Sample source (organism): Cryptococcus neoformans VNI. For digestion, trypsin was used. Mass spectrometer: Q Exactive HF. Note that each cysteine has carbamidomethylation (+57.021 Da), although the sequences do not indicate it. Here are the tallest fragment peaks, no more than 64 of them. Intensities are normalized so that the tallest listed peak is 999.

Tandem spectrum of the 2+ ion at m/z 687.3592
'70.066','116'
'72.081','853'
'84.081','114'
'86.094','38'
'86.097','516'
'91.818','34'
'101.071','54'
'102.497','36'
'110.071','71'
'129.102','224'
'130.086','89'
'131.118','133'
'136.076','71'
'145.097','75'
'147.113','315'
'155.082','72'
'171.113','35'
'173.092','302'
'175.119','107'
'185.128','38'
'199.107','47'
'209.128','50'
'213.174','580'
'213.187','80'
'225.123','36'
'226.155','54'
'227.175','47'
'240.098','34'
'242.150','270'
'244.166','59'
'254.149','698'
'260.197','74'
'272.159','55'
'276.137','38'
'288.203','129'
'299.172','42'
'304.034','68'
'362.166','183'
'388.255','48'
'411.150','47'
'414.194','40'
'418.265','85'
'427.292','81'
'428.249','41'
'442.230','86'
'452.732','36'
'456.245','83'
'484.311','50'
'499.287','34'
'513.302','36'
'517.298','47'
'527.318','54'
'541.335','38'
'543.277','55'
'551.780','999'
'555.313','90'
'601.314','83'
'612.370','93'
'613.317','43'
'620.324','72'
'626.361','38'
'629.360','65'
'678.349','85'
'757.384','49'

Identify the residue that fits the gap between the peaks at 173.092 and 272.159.
Taking the difference yields 99.067, in agreement with valine (V), residue mass 99.068.

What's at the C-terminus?
Residue: lysine (K).

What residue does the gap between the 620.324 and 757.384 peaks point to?
The difference is 137.060, which corresponds to histidine (H), residue mass 137.059.

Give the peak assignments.
y1 +K (147.113), y2 +L (260.197), y4 +GT (418.265), y6 +SD (620.324), y7 +H (757.384), y8²⁺ +F (452.732), y10²⁺ +PT (551.780), y11²⁺ +V (601.314), b2 +AT (173.092), b3 +V (272.159), y1-H2O (129.102), y1-NH3 (130.086), b2-H2O (155.082), b3-H2O (254.149), a2 (145.097), a3 (244.166), prec-H2O²⁺ (678.349), internal PT-CO (171.113), internal PT (199.107), imm(P) (70.066), imm(V) (72.081), imm(K-NH3) (84.081), imm(L/I) (86.097), imm(H) (110.071)

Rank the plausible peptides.
ATVPTFHSDGTLK (0.99)

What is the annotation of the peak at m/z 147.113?
The m/z 147.113 peak is y1, meaning the last residue (K), charge 1+.

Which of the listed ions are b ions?
b2 and b3.